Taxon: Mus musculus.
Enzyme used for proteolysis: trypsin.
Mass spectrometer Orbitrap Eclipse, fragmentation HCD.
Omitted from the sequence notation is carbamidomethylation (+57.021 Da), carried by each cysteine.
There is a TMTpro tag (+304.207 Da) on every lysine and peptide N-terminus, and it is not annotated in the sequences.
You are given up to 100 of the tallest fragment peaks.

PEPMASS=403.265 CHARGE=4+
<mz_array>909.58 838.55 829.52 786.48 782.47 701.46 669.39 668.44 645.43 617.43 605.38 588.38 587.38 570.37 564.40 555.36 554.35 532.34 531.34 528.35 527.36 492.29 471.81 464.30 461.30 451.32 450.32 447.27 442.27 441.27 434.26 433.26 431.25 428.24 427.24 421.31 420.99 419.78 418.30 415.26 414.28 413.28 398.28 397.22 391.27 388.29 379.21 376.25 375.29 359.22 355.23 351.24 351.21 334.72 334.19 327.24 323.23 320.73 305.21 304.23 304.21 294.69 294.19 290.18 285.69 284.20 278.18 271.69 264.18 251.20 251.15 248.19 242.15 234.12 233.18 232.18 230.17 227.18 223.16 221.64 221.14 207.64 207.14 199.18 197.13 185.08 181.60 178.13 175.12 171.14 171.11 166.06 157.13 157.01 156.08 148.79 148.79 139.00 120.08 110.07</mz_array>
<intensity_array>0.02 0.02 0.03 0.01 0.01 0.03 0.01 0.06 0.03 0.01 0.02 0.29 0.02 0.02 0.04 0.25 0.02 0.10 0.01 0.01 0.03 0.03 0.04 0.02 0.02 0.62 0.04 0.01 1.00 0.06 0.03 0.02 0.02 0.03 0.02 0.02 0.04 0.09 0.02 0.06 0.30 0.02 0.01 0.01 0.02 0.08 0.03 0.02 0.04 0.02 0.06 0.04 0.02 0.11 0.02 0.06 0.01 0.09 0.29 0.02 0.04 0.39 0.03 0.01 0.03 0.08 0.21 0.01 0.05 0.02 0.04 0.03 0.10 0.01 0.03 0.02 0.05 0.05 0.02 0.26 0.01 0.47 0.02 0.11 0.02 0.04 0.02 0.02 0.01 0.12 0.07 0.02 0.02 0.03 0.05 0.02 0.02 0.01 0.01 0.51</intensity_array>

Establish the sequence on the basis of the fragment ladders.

For precursor m/z 403.265 and charge 4+: neutral mass 1609.031 Da.

y ladder as read from the C-terminus, with water plus a proton (19.018) as the base:
y1 451.32: +432.30 = K(+304.21)
y2 588.38: +137.06 = H
y3 701.46: +113.08 = L/I
y(n) 829.52: +128.06 = a gap (could be Q, or A + G, in either order)
Last y ion to whole peptide (MH+): 780.52 = an unassigned stretch

The b ions, taken from the N-terminus, build up from a proton (1.007):
b1 442.27: +441.26 = H with the terminal +304.21
b2 555.36: +113.09 = L/I
b3 668.44: +113.08 = L/I
b5 838.55: +170.11 = a gap (could be A + V, or G + L/I, in either order)
b6 909.58: +71.03 = A
The last b ion falls 682.45 short of MH+ minus water, which corresponds to an unassigned stretch

b 668.44 plus y 829.52 differs from the neutral mass plus two protons by 113.09 = L/I
b 838.55 plus y 829.52 differs from the neutral mass plus two protons by 57.02 = G

The matched peptide is HLLLGAIHK, calculated mass 1609.032 Da. Telling L from I takes more than these masses.

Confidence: 99%
What each peak is:
| m/z | ion |
|---|---|
| 110.07 | imm H |
| 171.11 | internal-LG |
| 199.18 | internal-LL-CO |
| 221.64 | b1^2 |
| 223.16 | internal-IH-CO |
| 227.18 | internal-LL |
| 242.15 | internal-LGA |
| 251.15 | internal-IH |
| 278.18 | b2^2 |
| 284.20 | internal-LLG |
| 294.69 | y2^2 |
| 305.21 | tag ion |
| 334.72 | b3^2 |
| 351.24 | y3^2 |
| 355.23 | internal-LLGA |
| 379.21 | internal-GAIH |
| 391.27 | b4^2 |
| 414.28 | a1 |
| 415.26 | y5^2 |
| 419.78 | b5^2 |
| 442.27 | b1 |
| 451.32 | y1 |
| 471.81 | y6^2 |
| 527.36 | a2 |
| 528.35 | y7^2 |
| 555.36 | b2 |
| 570.37 | y2-H2O |
| 588.38 | y2 |
| 668.44 | b3 |
| 701.46 | y3 |
| 829.52 | y5 |
| 838.55 | b5 |
| 909.58 | b6 |